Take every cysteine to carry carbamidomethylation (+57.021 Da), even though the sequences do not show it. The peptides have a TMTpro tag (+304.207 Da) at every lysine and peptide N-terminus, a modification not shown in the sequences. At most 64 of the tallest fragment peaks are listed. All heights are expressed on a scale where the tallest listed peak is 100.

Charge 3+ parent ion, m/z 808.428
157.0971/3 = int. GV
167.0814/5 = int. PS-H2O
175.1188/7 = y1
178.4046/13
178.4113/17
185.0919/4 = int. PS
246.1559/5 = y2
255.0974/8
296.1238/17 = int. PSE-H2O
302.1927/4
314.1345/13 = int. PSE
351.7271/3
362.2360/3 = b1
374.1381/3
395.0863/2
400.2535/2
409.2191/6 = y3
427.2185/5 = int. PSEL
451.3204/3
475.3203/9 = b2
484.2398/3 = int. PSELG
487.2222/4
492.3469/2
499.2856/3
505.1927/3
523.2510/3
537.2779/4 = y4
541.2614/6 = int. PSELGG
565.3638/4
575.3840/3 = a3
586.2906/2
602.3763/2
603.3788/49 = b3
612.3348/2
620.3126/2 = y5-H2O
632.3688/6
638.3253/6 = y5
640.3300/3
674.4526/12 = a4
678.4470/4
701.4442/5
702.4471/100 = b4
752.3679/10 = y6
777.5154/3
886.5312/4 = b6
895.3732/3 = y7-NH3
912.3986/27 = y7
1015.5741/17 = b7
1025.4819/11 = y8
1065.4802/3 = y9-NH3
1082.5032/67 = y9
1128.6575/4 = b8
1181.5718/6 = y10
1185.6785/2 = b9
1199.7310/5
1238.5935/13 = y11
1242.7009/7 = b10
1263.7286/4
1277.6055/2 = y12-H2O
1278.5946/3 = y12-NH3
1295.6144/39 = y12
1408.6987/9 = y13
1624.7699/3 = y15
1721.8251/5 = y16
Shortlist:
1. GLQVPSELGGVGLCNTQYAR (0.99)
Molecular formula: C98[13C]7H172N28[15N]2O33S | Cleavages seen: 19 of 19 | Taxon: Homo sapiens | Measured neutral mass: 2422.262 Da | Peptide ends: one end was not made by the enzyme | Order not shown by the fragments: none

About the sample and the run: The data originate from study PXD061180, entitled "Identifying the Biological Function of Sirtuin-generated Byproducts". This sample is of Homo sapiens origin. Conditions of this sample: strain: HCT116; material: cell lysate; extract: soluble fraction after 48-58 °C heat gradient; multiplexed treatments: water control, O-acetyl-ADP-ribose, ADP-ribose, nicotinamide, NAD, AMP (1 mM each). enzyme=trypsin. For these measurements the instrument was Orbitrap Fusion Lumos and fragmentation was done by HCD.